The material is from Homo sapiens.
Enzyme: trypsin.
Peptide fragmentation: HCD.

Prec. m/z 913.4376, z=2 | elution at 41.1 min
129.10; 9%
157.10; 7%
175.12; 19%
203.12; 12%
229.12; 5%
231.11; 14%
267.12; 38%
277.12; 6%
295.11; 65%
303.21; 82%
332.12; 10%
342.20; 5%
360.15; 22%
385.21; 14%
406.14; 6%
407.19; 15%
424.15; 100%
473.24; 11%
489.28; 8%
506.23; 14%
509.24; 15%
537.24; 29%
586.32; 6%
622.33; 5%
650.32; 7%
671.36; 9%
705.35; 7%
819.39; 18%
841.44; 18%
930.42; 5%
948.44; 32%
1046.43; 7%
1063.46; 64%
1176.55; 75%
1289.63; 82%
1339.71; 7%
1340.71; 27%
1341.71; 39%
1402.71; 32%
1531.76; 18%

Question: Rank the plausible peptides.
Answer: M(ox)FEILLDENSEADKR
P(correct): 99%

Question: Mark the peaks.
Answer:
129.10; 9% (none)
157.10; 7% (none)
175.12; 19% (y1)
203.12; 12% (none)
229.12; 5% (LD internal)
231.11; 14% (b2-CH4SO)
267.12; 38% (a2)
277.12; 6% (FE internal)
295.11; 65% (b2)
303.21; 82% (y2)
332.12; 10% (none)
342.20; 5% (LLD internal)
360.15; 22% (b3-CH4SO)
385.21; 14% (none)
406.14; 6% (b3-H2O)
407.19; 15% (none)
424.15; 100% (b3)
473.24; 11% (b4-CH4SO)
489.28; 8% (y4)
506.23; 14% (none)
509.24; 15% (a4)
537.24; 29% (b4)
586.32; 6% (b5-CH4SO)
622.33; 5% (a5)
650.32; 7% (b5)
671.36; 9% (none)
705.35; 7% (y6)
819.39; 18% (y7)
841.44; 18% (none)
930.42; 5% (y8-H2O)
948.44; 32% (y8)
1046.43; 7% (y9-NH3)
1063.46; 64% (y9)
1176.55; 75% (y10)
1289.63; 82% (y11)
1339.71; 7% (none)
1340.71; 27% (none)
1341.71; 39% (none)
1402.71; 32% (y12)
1531.76; 18% (y13)

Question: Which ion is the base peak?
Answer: m/z 424.15 is labelled b3, which refers to the first 3 residues (MFE), charge 1+.

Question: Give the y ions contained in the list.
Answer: y1, y2, y4, y6, y7, y8, y9, y10, y11, y12 and y13.

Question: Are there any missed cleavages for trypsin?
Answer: Uncut after K14; total 1.

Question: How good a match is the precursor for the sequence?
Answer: The calculated m/z equals 913.4355; accordingly, the error equals +2.3 ppm.